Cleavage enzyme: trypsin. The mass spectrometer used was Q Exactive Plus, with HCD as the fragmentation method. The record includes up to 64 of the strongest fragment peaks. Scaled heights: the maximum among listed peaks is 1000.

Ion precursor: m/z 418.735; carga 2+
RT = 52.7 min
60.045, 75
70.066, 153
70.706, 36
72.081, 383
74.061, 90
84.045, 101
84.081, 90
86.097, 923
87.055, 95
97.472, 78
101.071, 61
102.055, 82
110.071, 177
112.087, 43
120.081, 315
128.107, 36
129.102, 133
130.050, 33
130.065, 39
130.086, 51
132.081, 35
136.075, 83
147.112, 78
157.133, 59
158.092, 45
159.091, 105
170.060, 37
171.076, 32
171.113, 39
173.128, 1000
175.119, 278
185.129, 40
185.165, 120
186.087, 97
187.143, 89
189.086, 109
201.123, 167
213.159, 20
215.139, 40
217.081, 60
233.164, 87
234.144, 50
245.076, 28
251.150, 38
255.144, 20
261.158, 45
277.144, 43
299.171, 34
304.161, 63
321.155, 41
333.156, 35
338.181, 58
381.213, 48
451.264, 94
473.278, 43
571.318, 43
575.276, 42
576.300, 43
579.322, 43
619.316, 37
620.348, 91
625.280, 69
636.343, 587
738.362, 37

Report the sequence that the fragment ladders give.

The 2+ precursor at m/z 418.735 corresponds to a neutral mass of 835.455 Da.

The y ions, taken from the C-terminus, build up from water plus a proton (19.018):
y1 175.119: +156.101 = R
y2 338.181: +163.062 = Y
y3 451.264: +113.083 = L/I
y4 579.322: +128.058 = Q
y5 636.343: +57.021 = G
The last y ion falls 200.12 short of MH+, which corresponds to a gap that fits L/I + S, or T + V (order open)

Together the steps give [200.12 Da]GQLYR, with each open stretch written as its mass. L stands for leucine or isoleucine, which have the same mass.

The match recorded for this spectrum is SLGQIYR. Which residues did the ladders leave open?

- SL: calculated 200.116, observed 200.12
Peptide mass: 835.455 Da (calculated).

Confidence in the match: 98%
Fragment ions: 173.13 (a2), 86.10 (Imm-L/I), 636.34 (y5), 175.12 (y1), 201.12 (b2), 84.05 (Imm-Q-NH3), 186.09 (GQ internal), 451.26 (y3), 136.08 (Imm-Y), 60.05 (a1), 101.07 (Imm-Q), 338.18 (y2), 158.09 (y1-NH3), 579.32 (y4), 112.09 (Imm-R-NH3), 321.16 (y2-NH3), 171.11 (LG internal), 619.32 (y5-NH3), 299.17 (LGQ internal)